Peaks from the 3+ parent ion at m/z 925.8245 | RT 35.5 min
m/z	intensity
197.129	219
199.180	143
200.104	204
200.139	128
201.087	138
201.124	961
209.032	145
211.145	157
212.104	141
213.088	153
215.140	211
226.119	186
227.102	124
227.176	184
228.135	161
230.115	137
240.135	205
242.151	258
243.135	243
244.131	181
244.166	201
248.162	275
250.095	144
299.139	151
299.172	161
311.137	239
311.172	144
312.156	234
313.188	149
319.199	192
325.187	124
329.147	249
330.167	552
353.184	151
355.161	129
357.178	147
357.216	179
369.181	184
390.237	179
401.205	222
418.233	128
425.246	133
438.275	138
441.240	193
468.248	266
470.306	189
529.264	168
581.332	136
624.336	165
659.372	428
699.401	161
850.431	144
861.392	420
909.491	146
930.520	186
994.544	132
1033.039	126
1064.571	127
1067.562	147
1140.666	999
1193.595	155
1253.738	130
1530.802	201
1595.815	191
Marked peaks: 248.162 (y2), 319.199 (y3), 390.237 (y4), 850.431 (y8), 1064.571 (y10), 1067.562 (y21++), 201.124 (b2), 330.167 (b3), 401.205 (b4), 529.264 (b5), 1530.802 (y15-CH4SO), 312.156 (b3-H2O), 624.336 (b6-H2O), 226.119 (internal AAT-H2O), 242.151 (internal LAG), 244.131 (internal AAT), 299.172 (internal GLQ), 311.137 (internal EAQ-H2O), 313.188 (internal AQL), 329.147 (internal EAQ), 357.216 (internal LAAT)
Matches:
1) SLEAQLAGLQGISGEKETLAM(ox)ELAATK: fairly confident, 90%
Mods: oxidation on M21
Precursor mass error: +5.2 ppm
Matched intensity: 38%
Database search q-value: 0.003
From protein: Putative Outer membrane protein, OmpA/MotB family (NITMOv2_0198, A0A0K2G6R5)
Location: 212-238
Neutral mass: 2774.452 Da
Stretches of unproven order: S1-L2, A7-E17, T18-L19, A20-L23, T26-K27

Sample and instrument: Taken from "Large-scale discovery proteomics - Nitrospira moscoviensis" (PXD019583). Sample: Nitrospira moscoviensis. Recorded for this sample: strain: M-1; genome: NZ_CP011801.1; material: cells; medium: NOB mineral salts medium with nitrite; setting: membrane bioreactor, steady state; extract: membrane protein fraction (DDM solubilised). Protease used: trypsin. Spectra were acquired on Q Exactive.